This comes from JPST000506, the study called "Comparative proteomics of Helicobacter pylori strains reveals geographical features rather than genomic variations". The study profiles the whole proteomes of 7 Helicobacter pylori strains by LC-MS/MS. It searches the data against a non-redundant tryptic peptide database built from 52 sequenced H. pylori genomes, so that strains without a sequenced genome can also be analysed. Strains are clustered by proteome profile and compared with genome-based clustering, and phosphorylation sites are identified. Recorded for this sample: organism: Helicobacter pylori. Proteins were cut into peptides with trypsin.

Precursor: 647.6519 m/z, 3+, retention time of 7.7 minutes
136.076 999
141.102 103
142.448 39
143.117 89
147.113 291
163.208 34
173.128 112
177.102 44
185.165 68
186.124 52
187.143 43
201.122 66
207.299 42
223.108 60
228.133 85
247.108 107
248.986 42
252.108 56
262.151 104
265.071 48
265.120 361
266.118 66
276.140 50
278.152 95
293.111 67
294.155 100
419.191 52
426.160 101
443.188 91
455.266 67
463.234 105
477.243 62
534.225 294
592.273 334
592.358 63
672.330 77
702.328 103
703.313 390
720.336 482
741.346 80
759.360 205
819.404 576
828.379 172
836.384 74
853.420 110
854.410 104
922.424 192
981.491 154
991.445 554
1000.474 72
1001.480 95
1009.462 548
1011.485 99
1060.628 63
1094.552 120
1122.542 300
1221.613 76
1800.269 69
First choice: GLSREESYSIVQENAMK - near certain
Theoretical neutral mass: 1939.9309 Da | Precursor mass error: +1.5 ppm | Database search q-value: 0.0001 | Source protein: Adenylosuccinate lyase (purB, P56468) | Location: 365-381 | Stretches of unproven order: G1-E6, N14-A15
Peak annotations: 136.076 (immonium Y); 143.117 (a2); 147.113 (y1); 173.128 (int(LS-CO)); 201.122 (int(LS)); 228.133 (int(VQ)); 278.152 (y2); 443.188 (int(QENA)); 463.234 (y4); 592.273 (y5); 672.330 (b6); 702.328 (y6-H2O); 703.313 (y6-NH3); 720.336 (y6); 741.346 (b7-H2O); 759.360 (b7); 819.404 (y7); 922.424 (b8); 991.445 (b9-H2O); 1009.462 (b9); 1094.552 (a10); 1122.542 (b10); 1221.613 (b11)